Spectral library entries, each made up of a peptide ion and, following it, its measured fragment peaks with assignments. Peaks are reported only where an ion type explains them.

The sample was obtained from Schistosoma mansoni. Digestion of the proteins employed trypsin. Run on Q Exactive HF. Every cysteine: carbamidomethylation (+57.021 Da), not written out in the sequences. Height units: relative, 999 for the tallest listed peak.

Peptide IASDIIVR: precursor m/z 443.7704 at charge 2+
72.081;114[immonium V] 86.097;999[immonium L/I] 157.133;211[a(2)] 159.076;14[internal-AS] 175.118;92[y(1)]
185.128;109[b(2)] 227.175;11[internal-II] 257.160;22[y(2)-NH3] 274.187;15[y(2)] 316.150;28[internal-SDI]
387.186;13[b(4)] 387.270;63[y(3)] 500.354;235[y(4)] 615.381;57[y(5)] 702.412;419[y(6)]
755.440;42[y(7)-H2O] 773.451;270[y(7)]
Match probability: 99%